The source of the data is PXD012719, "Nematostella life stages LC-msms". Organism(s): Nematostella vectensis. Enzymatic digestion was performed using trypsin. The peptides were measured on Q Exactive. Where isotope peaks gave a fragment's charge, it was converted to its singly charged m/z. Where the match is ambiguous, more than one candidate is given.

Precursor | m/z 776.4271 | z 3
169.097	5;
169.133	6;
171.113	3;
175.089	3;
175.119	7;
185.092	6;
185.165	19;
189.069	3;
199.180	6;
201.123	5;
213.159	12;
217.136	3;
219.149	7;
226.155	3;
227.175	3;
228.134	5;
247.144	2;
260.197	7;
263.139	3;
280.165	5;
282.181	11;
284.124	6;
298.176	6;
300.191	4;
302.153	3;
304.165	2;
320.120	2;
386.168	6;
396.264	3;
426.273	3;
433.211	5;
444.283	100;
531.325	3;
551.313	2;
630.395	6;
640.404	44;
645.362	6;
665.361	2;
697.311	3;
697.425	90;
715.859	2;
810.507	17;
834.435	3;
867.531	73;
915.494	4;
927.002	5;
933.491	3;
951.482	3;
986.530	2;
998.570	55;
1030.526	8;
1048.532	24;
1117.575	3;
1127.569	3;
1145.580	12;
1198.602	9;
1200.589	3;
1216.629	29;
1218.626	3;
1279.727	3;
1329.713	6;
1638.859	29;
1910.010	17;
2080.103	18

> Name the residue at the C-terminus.
The residue is lysine (K).

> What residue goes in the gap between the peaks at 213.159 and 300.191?
The difference is 87.032, which corresponds to serine (S), residue mass 87.032.

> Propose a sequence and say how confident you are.
LVSYSINGVDPAIMGIGPVPSIK, very high

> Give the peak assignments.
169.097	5 [int. PA];
169.133	6 [?];
171.113	3 [int. GI];
175.089	3 [?];
175.119	7 [?];
185.092	6 [int. PS];
185.165	19 [a2+];
189.069	3 [int. MG];
199.180	6 [?];
201.123	5 [int. SI];
213.159	12 [b2+];
217.136	3 [?];
219.149	7 [?];
226.155	3 [?];
227.175	3 [?];
228.134	5 [int. IN];
247.144	2 [?];
260.197	7 [y2+];
263.139	3 [?];
280.165	5 [int. PSI-H2O];
282.181	11 [b3-H2O+];
284.124	6 [int. DPA];
298.176	6 [int. PSI];
300.191	4 [b3+];
302.153	3 [int. IMG];
304.165	2 [?];
320.120	2 [?];
386.168	6 [int. NGVD];
396.264	3 [?];
426.273	3 [y4-H2O+];
433.211	5 [?];
444.283	100 [y4+];
531.325	3 [?];
551.313	2 [?];
630.395	6 [?];
640.404	44 [y6+];
645.362	6 [b6-H2O+];
665.361	2 [?];
697.311	3 [?];
697.425	90 [y7+];
715.859	2 [?];
810.507	17 [y8+];
834.435	3 [b8+];
867.531	73 [y9+];
915.494	4 [b9-H2O+];
927.002	5 [?];
933.491	3 [?];
951.482	3 [?];
986.530	2 [?];
998.570	55 [y10+];
1030.526	8 [b10-H2O+];
1048.532	24 [b10+];
1117.575	3 [?];
1127.569	3 [b11-H2O+];
1145.580	12 [b11+];
1198.602	9 [b12-H2O+];
1200.589	3 [?];
1216.629	29 [b12+];
1218.626	3 [?];
1279.727	3 [?];
1329.713	6 [b13+];
1638.859	29 [?];
1910.010	17 [?];
2080.103	18 [?]

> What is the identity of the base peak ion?
mz=444.283; ion=y4+; description=the last 4 residues (PSIK), charge 1+

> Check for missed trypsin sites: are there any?
No missed cleavages.